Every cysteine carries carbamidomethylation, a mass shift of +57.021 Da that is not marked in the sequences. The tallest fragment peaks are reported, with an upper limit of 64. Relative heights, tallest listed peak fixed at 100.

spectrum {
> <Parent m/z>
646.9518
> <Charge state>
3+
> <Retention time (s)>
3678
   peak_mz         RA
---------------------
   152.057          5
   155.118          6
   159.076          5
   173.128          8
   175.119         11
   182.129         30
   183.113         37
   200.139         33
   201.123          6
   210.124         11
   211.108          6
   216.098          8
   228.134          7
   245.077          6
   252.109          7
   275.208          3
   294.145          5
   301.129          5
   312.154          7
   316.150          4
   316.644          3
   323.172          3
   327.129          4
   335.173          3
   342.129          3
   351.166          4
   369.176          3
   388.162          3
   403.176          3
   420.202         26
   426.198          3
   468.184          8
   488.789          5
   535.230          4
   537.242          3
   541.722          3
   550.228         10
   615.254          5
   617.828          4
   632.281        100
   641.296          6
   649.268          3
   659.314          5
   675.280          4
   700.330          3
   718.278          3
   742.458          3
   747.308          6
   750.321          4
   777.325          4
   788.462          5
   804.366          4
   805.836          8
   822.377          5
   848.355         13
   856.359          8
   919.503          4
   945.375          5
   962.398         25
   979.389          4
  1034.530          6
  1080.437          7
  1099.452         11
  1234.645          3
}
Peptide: QVTGGFSYHNTDPDNMR
How sure: 0.99
Could also be: -
Molecular formula: C81H119N25O29S | Backbone bonds with an ion: 12 of 16 | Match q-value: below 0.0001 | Species: Ruegeria pomeroyi | Measured neutral mass: 1937.834 Da
Peak assignments:
mz,ion
159.076,internal-TG
173.128,internal-VT-CO
175.119,y1
183.113,internal-VT-H2O
200.139,a2
201.123,internal-VT
210.124,b2-H2O
211.108,b2-NH3
216.098,internal-NT
228.134,b2
252.109,internal-HN
301.129,internal-YH
312.154,b3-NH3
316.644,y5 2+
327.129,internal-PDN
369.176,b4-NH3
388.162,internal-SYH
403.176,y3-NH3
420.202,y3
426.198,b5-NH3
468.184,internal-HNTD
535.230,y4
537.242,b10-H2O 2+
541.722,y9-NH3 2+
550.228,y9 2+
615.254,y5-NH3
632.281,y5
659.314,b7-H2O
675.280,y11 2+
747.308,y6
777.325,y13 2+
805.836,y14 2+
822.377,b8-H2O
848.355,y7
856.359,y15 2+
945.375,y8-NH3
962.398,y8
1099.452,y9
Likely co-fragmented peptide: AAKDTAEDQKPEDQEDEVSLDMSQAQVKK, 5+, precursor 647.51. Ions: y2 275.208, y7 788.462, y8 919.503, y9 1034.530, y11 1234.645

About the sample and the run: Species in the dataset: Alteromonas macleodii and Ruegeria pomeroyi DSS-3. The sample: strain: DSS-3; material: cells; medium: glucose + acetate. Protease for the digest: trypsin. Instrument for these spectra: Orbitrap Fusion.